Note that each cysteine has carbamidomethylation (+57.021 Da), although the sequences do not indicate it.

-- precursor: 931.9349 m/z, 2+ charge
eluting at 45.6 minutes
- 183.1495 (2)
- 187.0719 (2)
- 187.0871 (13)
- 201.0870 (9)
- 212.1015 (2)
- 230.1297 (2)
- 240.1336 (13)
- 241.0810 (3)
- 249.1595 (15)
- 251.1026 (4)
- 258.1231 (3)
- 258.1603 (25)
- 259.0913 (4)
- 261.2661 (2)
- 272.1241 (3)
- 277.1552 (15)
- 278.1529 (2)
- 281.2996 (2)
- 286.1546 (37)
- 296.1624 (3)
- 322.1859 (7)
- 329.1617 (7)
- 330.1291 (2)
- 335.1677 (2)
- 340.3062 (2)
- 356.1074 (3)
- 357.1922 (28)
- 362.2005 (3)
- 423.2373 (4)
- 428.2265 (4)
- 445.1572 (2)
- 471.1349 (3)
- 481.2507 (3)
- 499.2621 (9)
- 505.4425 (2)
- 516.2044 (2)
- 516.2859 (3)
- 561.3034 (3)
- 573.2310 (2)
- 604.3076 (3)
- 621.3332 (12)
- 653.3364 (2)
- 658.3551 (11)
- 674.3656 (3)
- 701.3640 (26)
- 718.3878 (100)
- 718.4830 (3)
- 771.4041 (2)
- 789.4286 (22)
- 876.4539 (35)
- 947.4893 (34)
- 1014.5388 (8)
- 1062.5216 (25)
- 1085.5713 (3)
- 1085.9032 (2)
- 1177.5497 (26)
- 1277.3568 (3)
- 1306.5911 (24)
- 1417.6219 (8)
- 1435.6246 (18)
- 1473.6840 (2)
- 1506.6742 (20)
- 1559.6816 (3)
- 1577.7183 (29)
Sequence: VWAAEEDDASAPPTTFR [confident]
Elemental formula: C82H119N21O29
Error: +3.8 ppm
Bonds covered: 13 of 16
From protein: Uncharacterized protein (LMXM_12_0867, E9AP06)
Protein positions: 18-34
Species: Leishmania mexicana
Measured neutral mass: 1861.855 Da
Peak identities:
- int DA, 187.0719
- int AE, 201.0870
- int WA-CO, 230.1297
- int EE-H2O, 241.0810
- int WA, 258.1231
- a2, 258.1603
- int EE, 259.0913
- int AAE, 272.1241
- b2, 286.1546
- int PPT, 296.1624
- y2, 322.1859
- int WAA, 329.1617
- int AEE, 330.1291
- b3, 357.1922
- y3, 423.2373
- b4, 428.2265
- int AEED, 445.1572
- y5-NH3, 604.3076
- y5, 621.3332
- y6-NH3, 701.3640
- y6, 718.3878
- y7-H2O, 771.4041
- y7, 789.4286
- y8, 876.4539
- y9, 947.4893
- y10, 1062.5216
- y11, 1177.5497
- y12, 1306.5911
- y13-H2O, 1417.6219
- y13, 1435.6246
- y14, 1506.6742
- y15-H2O, 1559.6816
- y15, 1577.7183

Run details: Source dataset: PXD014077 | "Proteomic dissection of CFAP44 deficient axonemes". Species sampled: Leishmania mexicana MHOM/GT/2001/U1103. Peptides were produced with trypsin as the protease. The instrument in this experiment was Q Exactive; ions were fragmented by HCD.